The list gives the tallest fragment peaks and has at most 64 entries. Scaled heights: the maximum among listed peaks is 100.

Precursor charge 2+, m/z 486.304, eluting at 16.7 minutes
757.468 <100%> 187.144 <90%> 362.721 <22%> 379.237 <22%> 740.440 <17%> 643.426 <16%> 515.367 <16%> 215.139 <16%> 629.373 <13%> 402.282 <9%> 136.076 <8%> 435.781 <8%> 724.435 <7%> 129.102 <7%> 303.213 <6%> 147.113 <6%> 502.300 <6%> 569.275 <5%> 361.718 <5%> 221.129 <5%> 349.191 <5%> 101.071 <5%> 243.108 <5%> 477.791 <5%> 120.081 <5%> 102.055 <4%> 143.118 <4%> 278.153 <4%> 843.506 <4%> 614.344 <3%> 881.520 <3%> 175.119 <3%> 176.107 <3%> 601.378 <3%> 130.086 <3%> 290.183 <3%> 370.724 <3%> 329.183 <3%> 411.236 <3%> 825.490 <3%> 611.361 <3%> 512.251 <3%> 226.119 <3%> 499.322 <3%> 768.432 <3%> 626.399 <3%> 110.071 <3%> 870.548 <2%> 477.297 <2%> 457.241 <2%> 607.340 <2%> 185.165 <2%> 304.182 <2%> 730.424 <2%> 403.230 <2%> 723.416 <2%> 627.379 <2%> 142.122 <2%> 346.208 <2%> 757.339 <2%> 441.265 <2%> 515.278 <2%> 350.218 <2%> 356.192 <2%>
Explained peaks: [(101.071, "imm Q"), (129.102, "y1-H2O"), (130.086, "y1-NH3"), (147.113, "y1"), (187.144, "a2"), (215.139, "b2"), (243.108, "int NQ"), (303.213, "y2"), (329.183, "b3"), (356.192, "int INQ"), (370.724, "y6-NH3 2+"), (379.237, "y6 2+"), (402.282, "y3"), (435.781, "y7 2+"), (457.241, "b4"), (477.297, "precursor-H2O 2+"), (477.791, "precursor-NH3 2+"), (515.367, "y4"), (626.399, "y5-NH3"), (643.426, "y5"), (740.440, "y6-NH3"), (757.468, "y6"), (825.490, "b7"), (870.548, "y7")]
Rank 1: TINQLVRK
Confidence: 99%
PTMs: none | Formula: C42H78N14O12 | Matched intensity: 68% | Bonds covered: 7 of 7 | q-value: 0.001 | Source protein: Small ribosomal subunit protein uS12 (rpsL, B2UMU4) | Termini: one end was not made by the enzyme

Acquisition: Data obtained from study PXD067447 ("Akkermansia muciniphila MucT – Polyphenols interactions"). The biological material was derived from Akkermansia muciniphila ATCC BAA-835. Experimental condition: strain: MucT (ATCC BAA-835); material: cells; medium: basal medium; treatment: vehicle control; time: 12 h. The proteins were cleaved with trypsin. Recorded with HCD fragmentation (instrument: Orbitrap Exploris 480).